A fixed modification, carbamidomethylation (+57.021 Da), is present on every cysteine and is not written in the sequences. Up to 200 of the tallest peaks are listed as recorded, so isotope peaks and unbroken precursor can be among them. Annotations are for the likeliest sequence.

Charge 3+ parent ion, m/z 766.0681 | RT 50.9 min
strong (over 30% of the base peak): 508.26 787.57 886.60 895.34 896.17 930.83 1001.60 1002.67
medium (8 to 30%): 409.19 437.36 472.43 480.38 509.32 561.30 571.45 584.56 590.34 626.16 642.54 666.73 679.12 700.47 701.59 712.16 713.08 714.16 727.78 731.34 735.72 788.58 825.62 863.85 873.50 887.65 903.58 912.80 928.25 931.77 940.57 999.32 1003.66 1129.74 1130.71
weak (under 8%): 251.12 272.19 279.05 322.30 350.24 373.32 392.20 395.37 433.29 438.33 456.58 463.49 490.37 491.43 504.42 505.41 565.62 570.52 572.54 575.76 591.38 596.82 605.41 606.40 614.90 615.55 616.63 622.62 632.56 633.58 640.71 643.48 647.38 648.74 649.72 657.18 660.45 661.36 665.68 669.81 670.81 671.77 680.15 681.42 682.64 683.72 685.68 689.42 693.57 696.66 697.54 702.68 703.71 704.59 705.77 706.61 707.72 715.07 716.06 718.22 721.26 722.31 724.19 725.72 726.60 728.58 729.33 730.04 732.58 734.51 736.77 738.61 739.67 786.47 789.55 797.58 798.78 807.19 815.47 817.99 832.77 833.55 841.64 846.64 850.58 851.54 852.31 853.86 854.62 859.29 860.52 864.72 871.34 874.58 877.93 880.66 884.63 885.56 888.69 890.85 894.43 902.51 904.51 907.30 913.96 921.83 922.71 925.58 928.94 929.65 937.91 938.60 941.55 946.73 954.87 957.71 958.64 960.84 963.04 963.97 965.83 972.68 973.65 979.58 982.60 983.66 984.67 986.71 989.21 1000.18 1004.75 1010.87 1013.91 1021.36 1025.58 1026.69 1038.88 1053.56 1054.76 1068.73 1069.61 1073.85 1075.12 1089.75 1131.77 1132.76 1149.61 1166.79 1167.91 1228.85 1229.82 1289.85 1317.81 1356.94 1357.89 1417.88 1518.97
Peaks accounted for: 373.32 y3 | 437.36 b4 | 438.33 b4 13C | 472.43 y4 | 480.38 a5 | 508.26 b5 | 509.32 b5 13C | 571.45 y5 | 572.54 y5 13C | 584.56 b11 2+ | 605.41 b6 | 666.73 y18 3+ | 679.12 y12 2+ | 700.47 y6 | 727.78 y20 3+ or y13-H2O 2+ | 787.57 y7 | 788.58 y7 13C | 825.62 b8 | 863.85 b16 2+ | 886.60 y8 | 887.65 y8 13C | 895.34 y16 2+ | 930.83 y17 2+ | 940.57 b9 | 941.55 b9 13C | 999.32 y18 2+ | 1001.60 y9 | 1002.67 y9 13C | 1129.74 y10 | 1130.71 y10 13C | 1228.85 y11 | 1229.82 y11 13C | 1356.94 y12 | 1357.89 y12 13C
Suggested sequence: DALHAPGYDKVKDVSEVVTPR
Estimated probability: 99%
Molecular formula: C101H162N28O33
Calculated mass: 2295.1859 Da
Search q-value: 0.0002
Precursor neutral mass: 2295.182 Da
Residues whose order the peaks leave open: D1-L3, G7-Y8, T19-R21

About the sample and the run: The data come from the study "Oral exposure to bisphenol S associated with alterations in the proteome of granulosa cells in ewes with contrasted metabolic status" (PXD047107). organism=Ovis aries. Sample details: strain: Ile-de-France; material: granulosa cells from preovulatory follicles; fraction: gel band 1. The protein sample was treated with trypsin for digestion. Instrument used: LTQ Orbitrap Velos. Low-resolution MS/MS; allow 0.5 m/z on fragment masses.